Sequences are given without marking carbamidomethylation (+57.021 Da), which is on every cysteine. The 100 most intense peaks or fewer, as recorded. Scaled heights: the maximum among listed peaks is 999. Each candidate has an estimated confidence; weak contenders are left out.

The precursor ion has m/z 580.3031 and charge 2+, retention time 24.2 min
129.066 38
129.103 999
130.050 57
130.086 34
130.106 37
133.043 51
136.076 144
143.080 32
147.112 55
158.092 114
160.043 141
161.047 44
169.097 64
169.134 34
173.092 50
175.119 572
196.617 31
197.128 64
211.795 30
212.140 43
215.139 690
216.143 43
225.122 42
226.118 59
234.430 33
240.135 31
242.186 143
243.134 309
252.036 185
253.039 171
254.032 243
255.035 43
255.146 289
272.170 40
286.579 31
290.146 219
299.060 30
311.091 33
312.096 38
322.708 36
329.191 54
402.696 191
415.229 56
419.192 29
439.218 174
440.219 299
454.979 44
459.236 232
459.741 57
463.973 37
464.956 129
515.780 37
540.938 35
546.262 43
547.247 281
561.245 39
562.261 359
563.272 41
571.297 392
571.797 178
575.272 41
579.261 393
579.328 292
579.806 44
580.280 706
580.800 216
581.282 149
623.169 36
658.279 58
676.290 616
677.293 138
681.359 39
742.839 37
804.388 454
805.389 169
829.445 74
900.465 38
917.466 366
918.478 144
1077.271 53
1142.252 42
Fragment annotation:
y1 +R	175.119
y2 +N(deam)	290.146
y3 +E	419.192
y4 +Q	547.247
y5 +E	676.290
y6 +K	804.388
y6(2+)	402.696
y7 +L	917.466
y7(2+)	459.236
y8(2+) +I	515.780
b2 +EI	243.134
y1-NH3	158.092
y5-H2O	658.279
b2-H2O	225.122
a2	215.139
precursor-H2O(2+)	571.297
int LK	242.186
a2+i	216.143
y7(2+)+i	459.741
precursor-H2O(2+)+i	571.797
y5+i	677.293
y6+i	805.389
y7+i	918.478
Suggested sequence: EILKEQEN(deam)R (secure, 99%)
Monoisotopic mass: 1158.5881 Da | Explained intensity: 45% | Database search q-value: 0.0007 | Source protein: Parkinson disease protein 7 (PARK7, Q99497) | Location: 90-98 | Taxon: Homo sapiens | Neutral mass: 1158.592 Da | Residues the ladder does not order: none

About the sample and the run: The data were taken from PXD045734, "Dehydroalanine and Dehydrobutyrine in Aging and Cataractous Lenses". Species of origin: Homo sapiens. Conditions of this sample: material: lens fiber cells; extract: urea-insoluble fraction; lens region: cortex. Proteins were proteolysed with trypsin. Recorded with HCD fragmentation (instrument: Q Exactive).